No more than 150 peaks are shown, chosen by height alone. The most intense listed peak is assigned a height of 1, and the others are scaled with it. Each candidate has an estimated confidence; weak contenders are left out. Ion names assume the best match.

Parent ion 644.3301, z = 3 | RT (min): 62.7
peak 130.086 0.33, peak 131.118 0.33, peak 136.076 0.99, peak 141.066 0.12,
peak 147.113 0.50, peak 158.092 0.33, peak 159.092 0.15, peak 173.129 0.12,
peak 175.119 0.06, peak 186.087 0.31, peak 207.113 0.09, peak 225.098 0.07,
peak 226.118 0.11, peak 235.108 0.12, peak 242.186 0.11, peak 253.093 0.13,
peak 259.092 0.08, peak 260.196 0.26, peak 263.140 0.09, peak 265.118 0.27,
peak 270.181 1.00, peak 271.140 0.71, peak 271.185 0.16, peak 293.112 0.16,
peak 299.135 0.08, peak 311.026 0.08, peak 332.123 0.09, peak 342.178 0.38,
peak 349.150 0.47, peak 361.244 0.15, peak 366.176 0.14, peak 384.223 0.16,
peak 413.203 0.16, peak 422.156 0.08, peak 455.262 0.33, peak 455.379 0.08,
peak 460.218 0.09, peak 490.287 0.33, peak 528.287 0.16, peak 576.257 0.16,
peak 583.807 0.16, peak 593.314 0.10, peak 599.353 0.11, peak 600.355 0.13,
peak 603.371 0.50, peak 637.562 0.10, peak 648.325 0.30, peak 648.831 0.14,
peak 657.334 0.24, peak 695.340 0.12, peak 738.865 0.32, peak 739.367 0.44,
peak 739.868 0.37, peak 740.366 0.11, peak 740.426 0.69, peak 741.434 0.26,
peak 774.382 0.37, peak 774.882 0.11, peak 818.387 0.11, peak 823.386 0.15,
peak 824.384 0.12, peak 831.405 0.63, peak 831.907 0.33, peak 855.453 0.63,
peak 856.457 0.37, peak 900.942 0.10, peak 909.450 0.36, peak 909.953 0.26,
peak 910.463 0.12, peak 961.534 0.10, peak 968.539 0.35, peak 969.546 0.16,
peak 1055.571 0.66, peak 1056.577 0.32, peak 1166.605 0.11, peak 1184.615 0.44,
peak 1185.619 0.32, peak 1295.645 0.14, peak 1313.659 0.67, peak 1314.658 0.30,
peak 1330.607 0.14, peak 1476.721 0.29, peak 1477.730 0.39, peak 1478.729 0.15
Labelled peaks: 147.113 y1, 260.196 y2, 361.244 y3, 490.287 y4, 603.371 y5, 740.426 y6, 855.453 y7, 968.539 y8, 1055.571 y9, 528.287 y9^2+, 1184.615 y10, 1313.659 y11, 657.334 y11^2+, 1476.721 y12, 738.865 y12^2+, 774.382 y13^2+, 831.405 y14^2+, 909.450 y15^2+, 270.181 b2, 384.223 b3, 455.262 b4, 130.086 y1-17, 1166.605 y10-18, 583.807 y10-18^2+, 1295.645 y11-18, 648.325 y11-18^2+, 900.942 y15-17^2+, 242.186 a2, 158.092 internal-NA-28, 186.087 internal-NA, 207.113 internal-AY-28, 225.098 internal-DH-28, 235.108 internal-AY, 253.093 internal-DH, 259.092 internal-EE, 265.118 internal-YE-28, 271.140 internal-K(fo)N, 293.112 internal-YE, 342.178 internal-K(fo)NA, 349.150 internal-NAY, 366.176 internal-LDH, 422.156 internal-YEE, 136.076 immonium Y, 271.185 b2 iso1, 648.831 y11-18^2+ iso1, 739.367 y12^2+ iso1, 739.868 y12^2+ iso2, 740.366 y12^2+ iso3, 741.434 y6 iso1, 774.882 y13^2+ iso1, 831.907 y14^2+ iso1, 856.457 y7 iso1, 909.953 y15^2+ iso1, 969.546 y8 iso1, 1056.577 y9 iso1, 1185.619 y10 iso1, 1314.658 y11 iso1, 1477.730 y12 iso1, 1478.729 y12 iso2
Interpretation: IK(fo)NAYEESLDHLETLK
Estimated probability: 90%
Precursor mass error: +0.1 ppm; Bonds covered: 15 of 15; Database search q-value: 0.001; From protein: Myosin-1 (Myh1, Q5SX40); Taxon: Mus musculus

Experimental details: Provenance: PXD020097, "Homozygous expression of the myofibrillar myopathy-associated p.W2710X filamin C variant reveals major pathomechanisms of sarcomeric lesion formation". Sampled organism(s): Mus musculus. Experimental condition: material: soleus muscle fiber sarcoplasm, laser-microdissected; extract: tryptic digest. Digestion of the proteins employed trypsin. Mass spectrometer: Q Exactive.